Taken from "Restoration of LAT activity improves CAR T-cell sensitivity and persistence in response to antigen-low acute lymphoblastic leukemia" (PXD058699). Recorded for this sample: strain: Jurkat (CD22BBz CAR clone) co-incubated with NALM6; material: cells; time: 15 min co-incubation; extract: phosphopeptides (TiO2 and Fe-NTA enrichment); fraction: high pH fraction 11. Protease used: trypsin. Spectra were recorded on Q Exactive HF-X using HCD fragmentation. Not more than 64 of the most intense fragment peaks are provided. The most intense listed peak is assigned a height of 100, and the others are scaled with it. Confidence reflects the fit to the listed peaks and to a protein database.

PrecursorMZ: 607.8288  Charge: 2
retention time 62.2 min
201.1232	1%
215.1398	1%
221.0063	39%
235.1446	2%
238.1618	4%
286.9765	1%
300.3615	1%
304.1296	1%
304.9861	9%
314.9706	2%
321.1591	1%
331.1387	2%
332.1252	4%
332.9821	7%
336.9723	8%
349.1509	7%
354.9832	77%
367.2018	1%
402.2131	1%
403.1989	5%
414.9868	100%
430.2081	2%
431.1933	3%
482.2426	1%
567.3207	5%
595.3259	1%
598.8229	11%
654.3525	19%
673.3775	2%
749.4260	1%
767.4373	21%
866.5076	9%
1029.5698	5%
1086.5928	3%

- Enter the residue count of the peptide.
  11 residues in total.

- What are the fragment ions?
  y2 +GR[Label:13C(6)] = 238.1618, y3 +E = 367.2018, y5 +SI = 567.3207, y6 +S = 654.3525, y7 +L = 767.4373, y8 +V = 866.5076, y9 +Y = 1029.5698, y10 +G = 1086.5928, b3 +QGY = 349.1509, y7-18 = 749.4260, b3-18 = 331.1387, b3-17 = 332.1252, b4-18 = 430.2081, b4-17 = 431.1933, a3 = 321.1591, parent-18(2+) = 598.8229

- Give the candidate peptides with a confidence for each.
  QGYVLSSIEGR[Label:13C(6)] (prob. 0.99)

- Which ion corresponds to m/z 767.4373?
  You are looking at y7 at m/z 767.4373, which corresponds to the last 7 residues (LSSIEGR), charge 1+.

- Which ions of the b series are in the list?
  b3.

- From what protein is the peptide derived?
  Mitotic checkpoint protein BUB3 (BUB3, O43684), residues 192 to 202.

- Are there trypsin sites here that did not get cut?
  Zero missed sites.